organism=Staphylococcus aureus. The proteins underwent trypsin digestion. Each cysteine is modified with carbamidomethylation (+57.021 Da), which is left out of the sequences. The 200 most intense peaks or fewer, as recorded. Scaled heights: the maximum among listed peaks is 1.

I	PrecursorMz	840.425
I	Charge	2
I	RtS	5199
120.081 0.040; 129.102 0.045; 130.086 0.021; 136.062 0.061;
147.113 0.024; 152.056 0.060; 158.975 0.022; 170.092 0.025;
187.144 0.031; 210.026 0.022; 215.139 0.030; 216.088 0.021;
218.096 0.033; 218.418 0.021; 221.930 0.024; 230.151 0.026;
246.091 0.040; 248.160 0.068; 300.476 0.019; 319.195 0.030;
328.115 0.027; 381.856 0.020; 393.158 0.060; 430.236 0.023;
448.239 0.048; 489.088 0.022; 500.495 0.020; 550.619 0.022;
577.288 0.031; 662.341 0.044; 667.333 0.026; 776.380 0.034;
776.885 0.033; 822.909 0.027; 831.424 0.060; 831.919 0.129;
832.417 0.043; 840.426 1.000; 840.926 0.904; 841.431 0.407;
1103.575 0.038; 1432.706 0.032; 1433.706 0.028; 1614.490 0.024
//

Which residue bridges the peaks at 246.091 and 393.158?
The gap amounts to 147.067; the matching residue is phenylalanine (F) at residue mass 147.068.

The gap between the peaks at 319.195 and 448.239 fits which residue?
gap=129.044; residue=glutamate (E); residue mass=129.043

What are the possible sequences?
NMFIRPESKEEATK [secure]

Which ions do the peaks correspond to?
147.113: y1, 248.160: y2, 319.195: y3, 448.239: y4, 577.288: y5, 246.091: b2, 393.158: b3, 662.341: b5, 1103.575: b9, 1432.706: b12, 129.102: y1-H2O, 130.086: y1-NH3, 230.151: y2-H2O, 430.236: y4-H2O, 218.096: a2, 831.424: p-H2O++, 831.919: p-NH3++, 840.426: p++, 120.081: immonium F, 832.417: p-NH3++ isotope, 840.926: p++ isotope, 841.431: p++ 2nd isotope, 1433.706: b12 isotope

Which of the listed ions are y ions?
y1, y2, y3, y4 and y5.

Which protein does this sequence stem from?
Phosphoenolpyruvate carboxykinase (ATP) (pckA, P0C1S4), residues 138 to 151 (shared; other genes: 2).

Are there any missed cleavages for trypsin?
n = 1; after K9.